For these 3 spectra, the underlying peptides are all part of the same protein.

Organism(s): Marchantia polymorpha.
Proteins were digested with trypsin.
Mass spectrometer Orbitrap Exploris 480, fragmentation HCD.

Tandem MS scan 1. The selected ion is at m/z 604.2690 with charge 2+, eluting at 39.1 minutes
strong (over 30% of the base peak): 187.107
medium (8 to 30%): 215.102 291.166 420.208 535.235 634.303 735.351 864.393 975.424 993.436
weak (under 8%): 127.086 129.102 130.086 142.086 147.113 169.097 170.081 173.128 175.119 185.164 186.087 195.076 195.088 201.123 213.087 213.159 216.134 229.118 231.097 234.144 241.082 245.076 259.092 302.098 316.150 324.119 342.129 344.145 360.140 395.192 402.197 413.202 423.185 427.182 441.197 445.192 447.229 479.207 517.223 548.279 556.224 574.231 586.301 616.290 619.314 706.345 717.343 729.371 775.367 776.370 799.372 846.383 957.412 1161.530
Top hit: DVEETVDEGSK
Posterior probability: 99%
Ions assigned: y1-H2O 129.10, y1-NH3 130.09, y1 147.11, internal-TV-CO 173.13, a2 187.11, internal-TV 201.12, internal-ET-H2O 213.09, b2 215.10, y2-H2O 216.13, internal-VE 229.12, internal-ET 231.10, y2 234.14, internal-EE-H2O 241.08, internal-DE 245.08, internal-EE 259.09, y3 291.17, internal-DEG 302.10, a3 316.15, internal-EET-H2O 342.13, b3 344.15, internal-EET 360.14, y4-H2O 402.20, y4 420.21, internal-ETVD 445.19, y5-H2O 517.22, y5 535.24, b5-H2O 556.22, b5 574.23, y6-H2O 616.29, y6 634.30, y7-H2O 717.34, y7 735.35, y8-H2O 846.38, y8 864.39, y9-H2O 975.42, y9 993.44

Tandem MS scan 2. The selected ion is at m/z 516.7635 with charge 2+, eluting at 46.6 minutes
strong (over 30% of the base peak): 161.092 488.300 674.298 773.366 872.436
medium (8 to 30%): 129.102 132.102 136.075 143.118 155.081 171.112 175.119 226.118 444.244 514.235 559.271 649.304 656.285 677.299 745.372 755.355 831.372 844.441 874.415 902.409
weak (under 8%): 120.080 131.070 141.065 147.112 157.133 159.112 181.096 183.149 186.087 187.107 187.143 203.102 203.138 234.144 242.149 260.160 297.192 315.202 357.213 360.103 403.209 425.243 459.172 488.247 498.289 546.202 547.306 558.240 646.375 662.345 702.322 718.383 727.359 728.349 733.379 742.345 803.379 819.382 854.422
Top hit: KSVEDDVVAA
Posterior probability: 99%
Ions assigned: internal-VA-CO 143.12, internal-SV-CO 159.11, y2 161.09, internal-VA 171.11, internal-SV 187.11, y3-H2O 242.15, y3 260.16, b3-H2O 297.19, b3 315.20, internal-EDD 360.10, b4 444.24, internal-VEDD 459.17, b5 559.27, b6-H2O 656.29, b6 674.30, a7 745.37, b7-H2O 755.36, b7 773.37, a8 844.44, b8-H2O 854.42, b8 872.44

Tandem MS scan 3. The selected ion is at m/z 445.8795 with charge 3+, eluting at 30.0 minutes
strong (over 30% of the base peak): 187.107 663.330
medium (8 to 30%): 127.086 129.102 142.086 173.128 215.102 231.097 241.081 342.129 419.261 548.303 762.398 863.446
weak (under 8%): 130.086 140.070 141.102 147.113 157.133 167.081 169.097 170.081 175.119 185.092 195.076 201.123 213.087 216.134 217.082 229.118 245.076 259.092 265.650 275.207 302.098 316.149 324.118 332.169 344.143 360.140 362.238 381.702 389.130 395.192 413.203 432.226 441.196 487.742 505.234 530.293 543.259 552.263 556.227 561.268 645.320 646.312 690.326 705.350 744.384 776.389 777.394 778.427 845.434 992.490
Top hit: DVEETVDEGSKK
Posterior probability: 99%
Ions assigned: y1-H2O 129.10, y1-NH3 130.09, y1 147.11, internal-TV-CO 173.13, a2 187.11, internal-TV 201.12, internal-ET-H2O 213.09, b2 215.10, internal-SK 216.13, internal-DE-CO 217.08, internal-VE 229.12, internal-ET 231.10, internal-EE-H2O 241.08, internal-DE 245.08, internal-EE 259.09, y5-H2O++ 265.65, y2 275.21, internal-DEG 302.10, a3 316.15, y6++ 332.17, internal-EET-H2O 342.13, b3 344.14, internal-EET 360.14, y3 362.24, y7++ 381.70, internal-DEGS 389.13, y4 419.26, y8++ 432.23, y9-H2O++ 487.74, y5-H2O 530.29, y5 548.30, y10-H2O++ 552.26, b5-H2O 556.23, y10++ 561.27, y6-H2O 645.32, y6 663.33, y7-H2O 744.38, y7 762.40, y8-H2O 845.43, y8 863.45, y9 992.49

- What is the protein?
  RNA helicase (AXG93_1467s1250, A0A176WLM4).

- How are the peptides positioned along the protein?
  KSVEDDVVAA (22-31), DVEETVDEGSK (32-42), DVEETVDEGSKK (32-43).

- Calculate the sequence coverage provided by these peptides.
  Together they cover 22 out of 562 residues (4%).